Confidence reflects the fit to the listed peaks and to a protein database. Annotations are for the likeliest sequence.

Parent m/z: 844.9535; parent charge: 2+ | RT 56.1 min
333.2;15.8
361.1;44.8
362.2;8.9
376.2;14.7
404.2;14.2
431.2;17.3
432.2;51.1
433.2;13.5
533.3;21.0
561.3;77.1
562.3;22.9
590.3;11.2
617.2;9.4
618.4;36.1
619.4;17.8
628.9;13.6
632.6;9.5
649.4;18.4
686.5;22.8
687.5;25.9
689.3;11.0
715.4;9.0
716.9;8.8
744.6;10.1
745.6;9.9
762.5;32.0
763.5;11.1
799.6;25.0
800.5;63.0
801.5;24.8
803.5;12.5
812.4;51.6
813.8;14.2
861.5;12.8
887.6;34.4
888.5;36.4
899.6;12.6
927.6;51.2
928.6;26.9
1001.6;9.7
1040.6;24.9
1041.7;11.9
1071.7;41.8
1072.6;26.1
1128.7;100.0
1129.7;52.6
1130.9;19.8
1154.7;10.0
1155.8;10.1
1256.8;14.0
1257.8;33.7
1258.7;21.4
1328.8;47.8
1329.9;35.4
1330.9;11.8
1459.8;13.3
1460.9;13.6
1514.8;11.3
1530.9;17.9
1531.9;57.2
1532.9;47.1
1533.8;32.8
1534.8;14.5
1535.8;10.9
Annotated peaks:
- 333.2: a1
- 361.1: b1
- 362.2: b1 isotope
- 404.2: a2
- 432.2: b2
- 433.2: b2 isotope
- 533.3: a3
- 561.3: b3
- 562.3: b3 isotope
- 618.4: b4
- 619.4: b4 isotope
- 649.4: y5
- 687.5: a5
- 715.4: b5
- 762.5: y6
- 763.5: y6 isotope
- 861.5: y7
- 899.6: a7
- 927.6: b7
- 928.6: b7 isotope
- 1040.6: b8
- 1041.7: b8 isotope
- 1071.7: y9
- 1072.6: y9 isotope
- 1128.7: y10
- 1129.7: y10 isotope
- 1154.7: b9
- 1257.8: y11
- 1258.7: y11 isotope
- 1328.8: y12
- 1329.9: y12 isotope
- 1514.8: b12
Peptide call: [TMT6plex]-MAEGPLVINQMTR - 0.99
Modifications: a TMT 6/10/11-plex tag on the N-terminus; Molecular formula: C69[13C]4H126N19[15N]O21S2; Calculated monoisotopic mass: 1687.8952 Da; Precursor error: -1.7 ppm; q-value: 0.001; Source protein: Ubiquitin-like domain-containing protein (PECAL_4P26650, A0A8J2SR59); Residues whose order the peaks leave open: Q10-T12

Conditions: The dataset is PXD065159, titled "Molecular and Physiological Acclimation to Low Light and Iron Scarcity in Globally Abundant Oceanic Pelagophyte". The sample was obtained from Pelagomonas calceolata. Proteins were proteolysed with trypsin. Instrument and fragmentation method: LTQ Orbitrap Velos, CID. The fragment scans are low resolution (about ±0.5 m/z).